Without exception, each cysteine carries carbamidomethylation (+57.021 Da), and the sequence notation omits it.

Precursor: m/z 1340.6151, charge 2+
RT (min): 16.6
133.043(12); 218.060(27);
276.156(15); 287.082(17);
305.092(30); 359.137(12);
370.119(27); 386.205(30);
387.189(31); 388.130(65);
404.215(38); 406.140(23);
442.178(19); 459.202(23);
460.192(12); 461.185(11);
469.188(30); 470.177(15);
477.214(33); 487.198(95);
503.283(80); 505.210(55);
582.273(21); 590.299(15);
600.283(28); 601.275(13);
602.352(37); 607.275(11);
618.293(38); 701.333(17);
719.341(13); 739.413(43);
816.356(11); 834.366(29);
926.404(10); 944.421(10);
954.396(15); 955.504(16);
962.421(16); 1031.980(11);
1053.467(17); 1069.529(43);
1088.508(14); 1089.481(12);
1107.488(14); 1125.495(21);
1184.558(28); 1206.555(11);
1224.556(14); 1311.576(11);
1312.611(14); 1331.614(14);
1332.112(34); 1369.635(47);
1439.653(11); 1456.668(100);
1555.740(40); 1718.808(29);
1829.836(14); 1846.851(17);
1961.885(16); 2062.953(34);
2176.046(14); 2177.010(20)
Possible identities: {"CGSTVITDQYVSGQDNSEHVVQEK": 0.98}
Modified residues: only the fixed ones
Error: +2.8 ppm
Backbone bonds with an ion: 19 of 23
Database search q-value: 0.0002
From protein: DNA/RNA-binding protein ALBA1 (ALBA1, Q8IAX8)
Organism: Plasmodium falciparum
Observed mass: 2679.216 Da
Order taken from the database: C1-G2, N16-E18, E23-K24
Labelled peaks: 133.04 is a1, 218.06 is b2, 276.16 is y2, 287.08 is b3-H2O, 305.09 is b3, 386.21 is y3-H2O, 387.19 is y3-NH3, 388.13 is b4-H2O, 404.22 is y3, 406.14 is b4, 477.21 is a5, 487.20 is b5-H2O, 503.28 is y4, 505.21 is b5, 590.30 is a6, 600.28 is b6-H2O, 602.35 is y5, 618.29 is b6, 701.33 is b7-H2O, 719.34 is b7, 739.41 is y6, 816.36 is b8-H2O, 834.37 is b8, 944.42 is b9-H2O, 962.42 is b9, 1031.98 is y18(2+), 1069.53 is y9, 1088.51 is y19(2+), 1089.48 is b20(2+), 1107.49 is b10-H2O, 1125.50 is b10, 1184.56 is y10, 1206.56 is b11-H2O, 1224.56 is b11, 1312.61 is y11, 1331.61 is prec-H2O(2+), 1332.11 is prec-NH3(2+), 1369.64 is y12, 1439.65 is y13-NH3, 1456.67 is y13, 1555.74 is y14, 1718.81 is y15, 1829.84 is y16-NH3, 1846.85 is y16, 1961.89 is y17, 2062.95 is y18

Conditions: The origin of the sample is Plasmodium falciparum 3D7. The study characterizes histone post-translational modifications in Plasmodium falciparum gametocytes across development. Histones were extracted from early (day 4, stage II), middle (day 8, stage III-IV) and late (day 12, stage V) gametocytes and analysed by mass spectrometry. Recorded for this sample: strain: 3D7; material: gametocytes; extract: acid-extracted histones, in-gel digest. Digestion of the proteins employed trypsin. The peptides were measured on Q Exactive Plus.